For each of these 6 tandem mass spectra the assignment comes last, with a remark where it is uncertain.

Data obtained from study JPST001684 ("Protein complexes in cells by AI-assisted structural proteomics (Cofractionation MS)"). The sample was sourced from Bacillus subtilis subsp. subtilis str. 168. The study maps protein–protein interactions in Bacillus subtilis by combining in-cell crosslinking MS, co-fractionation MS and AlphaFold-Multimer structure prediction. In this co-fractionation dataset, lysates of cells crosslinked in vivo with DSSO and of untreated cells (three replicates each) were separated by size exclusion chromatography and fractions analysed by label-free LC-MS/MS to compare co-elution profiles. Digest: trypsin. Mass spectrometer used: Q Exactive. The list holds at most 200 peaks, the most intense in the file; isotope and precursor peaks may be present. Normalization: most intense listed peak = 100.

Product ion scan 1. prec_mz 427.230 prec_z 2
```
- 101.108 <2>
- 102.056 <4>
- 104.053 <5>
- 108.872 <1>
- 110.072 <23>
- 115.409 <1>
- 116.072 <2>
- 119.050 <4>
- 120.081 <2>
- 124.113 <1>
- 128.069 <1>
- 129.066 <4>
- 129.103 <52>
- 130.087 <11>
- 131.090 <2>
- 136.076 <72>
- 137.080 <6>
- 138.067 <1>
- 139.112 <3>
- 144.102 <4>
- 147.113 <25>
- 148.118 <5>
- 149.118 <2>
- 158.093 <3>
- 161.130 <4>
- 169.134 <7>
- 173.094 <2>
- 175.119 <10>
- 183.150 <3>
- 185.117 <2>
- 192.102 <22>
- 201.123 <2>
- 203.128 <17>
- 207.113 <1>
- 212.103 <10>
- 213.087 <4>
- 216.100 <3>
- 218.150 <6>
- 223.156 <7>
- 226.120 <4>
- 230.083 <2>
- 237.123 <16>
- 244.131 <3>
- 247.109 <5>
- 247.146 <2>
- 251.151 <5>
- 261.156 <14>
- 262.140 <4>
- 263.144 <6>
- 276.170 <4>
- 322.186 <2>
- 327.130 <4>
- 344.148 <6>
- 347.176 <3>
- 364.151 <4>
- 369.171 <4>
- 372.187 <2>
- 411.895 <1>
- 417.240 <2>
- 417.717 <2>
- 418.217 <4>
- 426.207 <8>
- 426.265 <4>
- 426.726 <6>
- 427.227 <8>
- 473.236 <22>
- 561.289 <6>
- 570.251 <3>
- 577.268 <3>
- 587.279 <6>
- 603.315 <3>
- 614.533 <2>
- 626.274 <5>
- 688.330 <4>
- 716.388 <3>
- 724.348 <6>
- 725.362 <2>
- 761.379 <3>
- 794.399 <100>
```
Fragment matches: no ion series assigned
Candidates, best first: no confident match

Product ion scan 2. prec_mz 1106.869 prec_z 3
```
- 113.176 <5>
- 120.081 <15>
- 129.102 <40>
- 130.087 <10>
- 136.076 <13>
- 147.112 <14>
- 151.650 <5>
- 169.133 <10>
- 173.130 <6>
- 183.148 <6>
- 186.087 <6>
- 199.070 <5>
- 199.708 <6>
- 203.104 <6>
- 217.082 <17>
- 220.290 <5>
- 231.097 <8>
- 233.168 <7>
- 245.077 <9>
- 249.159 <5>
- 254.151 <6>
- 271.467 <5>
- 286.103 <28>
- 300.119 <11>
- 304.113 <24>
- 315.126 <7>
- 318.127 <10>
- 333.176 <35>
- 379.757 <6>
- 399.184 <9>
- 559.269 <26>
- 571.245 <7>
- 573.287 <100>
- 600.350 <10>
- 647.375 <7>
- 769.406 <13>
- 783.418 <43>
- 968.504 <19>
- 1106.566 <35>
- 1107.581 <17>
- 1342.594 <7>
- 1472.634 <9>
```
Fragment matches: 120.081 (Imm-F), 129.102 (y_1-18), 130.087 (y_1-17), 147.112 (y_1), 186.087 (internal-GQ), 199.070 (b_2-18), 217.082 (b_2), 245.077 (internal-DE), 254.151 (internal-PVG), 286.103 (b_3-18), 304.113 (b_3), 333.176 (y_3), 399.184 (b_4-18), 573.287 (y_5), 600.350 (internal-PVGFAK), 783.418 (y_7), 968.504 (y_9)
Candidates, best first: {"SESLPVGFAKPDMNIFIMDEEGQPLPE[+14.0157]GEK": "less likely, 35%", "something unlisted": "more likely than not, 65%"}

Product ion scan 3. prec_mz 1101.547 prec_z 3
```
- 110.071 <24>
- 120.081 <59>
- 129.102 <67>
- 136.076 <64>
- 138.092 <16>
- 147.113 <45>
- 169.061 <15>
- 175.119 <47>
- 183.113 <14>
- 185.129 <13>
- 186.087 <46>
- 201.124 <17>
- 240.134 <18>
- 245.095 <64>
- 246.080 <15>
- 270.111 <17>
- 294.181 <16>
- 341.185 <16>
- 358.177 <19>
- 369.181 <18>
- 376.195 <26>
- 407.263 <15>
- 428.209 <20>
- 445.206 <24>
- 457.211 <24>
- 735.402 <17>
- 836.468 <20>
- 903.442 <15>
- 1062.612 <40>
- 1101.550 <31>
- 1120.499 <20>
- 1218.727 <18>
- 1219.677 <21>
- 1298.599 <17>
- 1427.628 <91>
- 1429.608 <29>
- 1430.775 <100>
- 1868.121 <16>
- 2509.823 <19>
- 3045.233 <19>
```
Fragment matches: 110.071 (Imm-H), 120.081 (Imm-F), 129.102 (y_1-18), 136.076 (Imm-Y), 147.113 (y_1), 169.061 (b_2-17), 183.113 (internal-LS-18), 186.087 (b_2), 201.124 (internal-LS), 245.095 (internal-PM[+15.9949]), 294.181 (y_2), 358.177 (internal-PM[+15.9949]L), 407.263 (y_3), 735.402 (y_6), 1062.612 (y_9), 1120.499 (b_19^2+), 1218.727 (y_11), 1298.599 (b_10), 1427.628 (b_11), 1430.775 (y_13)
Candidates, best first: {"GQYQNFFHLYEPM[+15.9949]LSPDGVIITDNVLFK selected as M+1": "highly likely, 85%", "something unlisted": "less likely, 15%"}
Theoretical neutral mass: 3300.6165 Da
Matched intensity: 64%
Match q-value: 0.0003

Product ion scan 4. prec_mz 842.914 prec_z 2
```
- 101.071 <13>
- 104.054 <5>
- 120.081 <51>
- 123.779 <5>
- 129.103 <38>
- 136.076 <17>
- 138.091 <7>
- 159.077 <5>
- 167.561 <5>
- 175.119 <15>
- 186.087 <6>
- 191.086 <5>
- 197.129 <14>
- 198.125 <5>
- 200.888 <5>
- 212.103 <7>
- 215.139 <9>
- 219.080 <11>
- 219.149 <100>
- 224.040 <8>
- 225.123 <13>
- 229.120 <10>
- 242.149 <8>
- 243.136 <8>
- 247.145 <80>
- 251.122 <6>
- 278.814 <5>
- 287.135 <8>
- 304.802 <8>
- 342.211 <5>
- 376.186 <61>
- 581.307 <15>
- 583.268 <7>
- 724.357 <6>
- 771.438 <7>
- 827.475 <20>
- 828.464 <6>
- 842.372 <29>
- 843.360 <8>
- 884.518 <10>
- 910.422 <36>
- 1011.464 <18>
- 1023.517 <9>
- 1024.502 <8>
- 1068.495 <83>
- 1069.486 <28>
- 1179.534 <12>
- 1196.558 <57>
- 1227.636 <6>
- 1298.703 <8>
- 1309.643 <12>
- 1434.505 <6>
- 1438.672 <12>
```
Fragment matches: 101.071 (Imm-Q), 120.081 (Imm-F), 159.077 (internal-GT), 175.119 (y_1), 186.087 (internal-QG), 215.139 (internal-EL-28), 219.149 (a_2), 225.123 (internal-EL-18), 229.120 (internal-VE), 242.149 (internal-LQ), 243.136 (internal-EL), 247.145 (b_2), 287.135 (internal-QGT), 376.186 (b_3), 581.307 (y_5), 724.357 (y_6), 910.422 (y_8), 1011.464 (y_9), 1068.495 (y_10), 1179.534 (y_11-17), 1196.558 (y_11), 1309.643 (y_12), 1438.672 (y_13)
Candidates, best first: {"FVELQGTGEE[+14.0157]ATFSR": "more likely than not, 80%", "FVELQGTGE[+14.0157]EATFSR": "less likely, 5%"}
Too few site-determining ions to place the modification firmly.

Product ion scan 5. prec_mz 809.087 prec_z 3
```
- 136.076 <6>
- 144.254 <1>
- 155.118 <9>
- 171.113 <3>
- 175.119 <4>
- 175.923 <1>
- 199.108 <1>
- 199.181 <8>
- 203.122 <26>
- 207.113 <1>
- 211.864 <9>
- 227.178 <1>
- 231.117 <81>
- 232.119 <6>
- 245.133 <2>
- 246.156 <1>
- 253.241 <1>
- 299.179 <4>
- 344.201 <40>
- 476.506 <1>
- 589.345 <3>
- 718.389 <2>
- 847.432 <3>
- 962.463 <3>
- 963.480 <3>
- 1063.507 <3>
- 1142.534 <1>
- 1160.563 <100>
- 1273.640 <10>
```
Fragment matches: 136.076 (Imm-Y), 171.113 (internal-PT-28), 175.119 (y_1), 199.108 (internal-PT), 203.122 (internal-VM-28), 231.117 (internal-VM), 232.119 (internal-VM 13C), 245.133 (internal-MI), 246.156 (y_2), 344.201 (internal-VMI), 589.345 (y_5), 718.389 (y_6), 847.432 (y_7), 962.463 (y_8), 1063.507 (y_9), 1142.534 (y_10-18), 1160.563 (y_10), 1273.640 (y_11)
Candidates, best first: {"YPHSPVKVMIIPTDEEVMIAR": "highly likely, 90%"}
Theoretical neutral mass: 2424.2545 Da
Matched intensity: 88%
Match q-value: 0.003

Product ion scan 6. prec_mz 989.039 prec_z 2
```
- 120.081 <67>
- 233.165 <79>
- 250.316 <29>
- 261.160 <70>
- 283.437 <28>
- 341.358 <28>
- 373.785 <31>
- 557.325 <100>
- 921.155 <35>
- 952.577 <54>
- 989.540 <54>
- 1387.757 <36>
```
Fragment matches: 120.081 (Imm-F), 233.165 (a_2), 261.160 (b_2), 557.325 (y_5), 952.577 (y_9), 1387.757 (y_13)
Candidates, best first: {"FIETVGTYNPVAKPAE[+14.0157]VK": "less likely, 35%", "something unlisted": "more likely than not, 65%"}